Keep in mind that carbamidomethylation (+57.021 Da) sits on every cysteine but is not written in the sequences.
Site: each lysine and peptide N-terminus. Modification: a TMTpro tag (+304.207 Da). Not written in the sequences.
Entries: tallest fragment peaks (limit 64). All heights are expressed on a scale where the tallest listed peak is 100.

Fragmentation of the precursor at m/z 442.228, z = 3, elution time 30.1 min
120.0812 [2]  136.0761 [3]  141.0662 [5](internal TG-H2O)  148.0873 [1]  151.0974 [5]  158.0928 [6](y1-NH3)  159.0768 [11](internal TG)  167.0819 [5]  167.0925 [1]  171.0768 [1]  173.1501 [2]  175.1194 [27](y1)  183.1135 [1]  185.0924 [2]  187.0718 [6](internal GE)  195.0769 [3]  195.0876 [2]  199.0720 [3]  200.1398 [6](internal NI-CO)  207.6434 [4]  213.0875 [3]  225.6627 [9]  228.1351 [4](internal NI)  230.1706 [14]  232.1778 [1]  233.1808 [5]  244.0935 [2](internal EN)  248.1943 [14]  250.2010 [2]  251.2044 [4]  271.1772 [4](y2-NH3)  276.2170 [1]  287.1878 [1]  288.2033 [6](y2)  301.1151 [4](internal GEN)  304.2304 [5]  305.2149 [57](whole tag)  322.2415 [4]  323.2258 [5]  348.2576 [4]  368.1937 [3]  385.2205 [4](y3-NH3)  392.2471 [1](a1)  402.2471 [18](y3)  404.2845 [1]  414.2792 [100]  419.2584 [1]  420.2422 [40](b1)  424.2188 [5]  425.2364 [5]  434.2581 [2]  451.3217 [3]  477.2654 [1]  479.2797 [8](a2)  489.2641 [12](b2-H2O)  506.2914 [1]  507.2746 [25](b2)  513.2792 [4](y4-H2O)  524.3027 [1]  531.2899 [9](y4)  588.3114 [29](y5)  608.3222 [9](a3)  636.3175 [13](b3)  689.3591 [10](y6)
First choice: DSETGENIR
Confidence in the match: 0.99
PTMs: only the fixed ones
Chemical formula: C47[13C]7H90N14[15N]2O22
Calculated monoisotopic mass: 1323.6591 Da
Share of listed intensity explained: 58%
Bond coverage: 8 of 8
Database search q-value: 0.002
From protein: Stress-70 protein, mitochondrial (Hspa9, P48721)
Protein positions: 626-634
Organism: Rattus norvegicus

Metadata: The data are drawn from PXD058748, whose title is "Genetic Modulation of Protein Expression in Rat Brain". The sample originates from Rattus norvegicus. Sample conditions: material: whole brain. The peptides come from proteins digested with trypsin. Tandem mass spectra were obtained on Orbitrap Fusion by means of HCD fragmentation.